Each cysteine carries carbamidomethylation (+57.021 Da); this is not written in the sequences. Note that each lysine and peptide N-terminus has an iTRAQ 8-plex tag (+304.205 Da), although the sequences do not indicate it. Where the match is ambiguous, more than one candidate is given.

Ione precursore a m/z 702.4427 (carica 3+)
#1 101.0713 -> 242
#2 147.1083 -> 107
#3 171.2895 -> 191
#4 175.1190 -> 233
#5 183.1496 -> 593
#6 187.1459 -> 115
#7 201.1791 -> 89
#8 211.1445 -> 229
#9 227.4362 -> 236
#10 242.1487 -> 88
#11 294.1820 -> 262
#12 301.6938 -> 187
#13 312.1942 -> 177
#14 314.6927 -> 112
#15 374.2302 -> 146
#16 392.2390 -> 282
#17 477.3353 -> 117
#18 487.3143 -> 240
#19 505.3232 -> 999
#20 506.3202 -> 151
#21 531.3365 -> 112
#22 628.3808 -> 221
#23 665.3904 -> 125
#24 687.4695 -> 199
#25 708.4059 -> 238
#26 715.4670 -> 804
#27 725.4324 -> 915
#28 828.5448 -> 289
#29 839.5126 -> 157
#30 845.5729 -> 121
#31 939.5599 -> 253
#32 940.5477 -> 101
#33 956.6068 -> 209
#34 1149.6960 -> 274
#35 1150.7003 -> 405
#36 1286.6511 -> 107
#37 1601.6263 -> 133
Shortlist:
- SLPLLQPLTLPPGLSVR (very likely)
Modified residues: only the fixed ones | Cleavages seen: 9 of 16 | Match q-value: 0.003 | Measured neutral mass: 2104.306 Da
Annotated peaks:
ion	m/z
y1	175.12
y6	628.38
y6 2+	314.69
y7	725.43
y9	939.56
y11	1149.70
b1	392.24
b2	505.32
b4	715.47
b5	828.54
b6	956.61
y7-NH3	708.41
b2-H2O	487.31
a2	477.34
a4	687.47
int LP-CO	183.15
int LP	211.14
int LQ	242.15
int PLT-H2O	294.18
int PLT	312.19
imm. Q	101.07

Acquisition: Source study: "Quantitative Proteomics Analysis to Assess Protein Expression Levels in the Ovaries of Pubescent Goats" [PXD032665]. Taxon: Capra hircus. Conditions of this sample: strain: Anhui white goat; material: ovary; itraq mix: prepubertal and pubertal ovaries. For digestion, trypsin was used. MS/MS acquired on Q Exactive HF.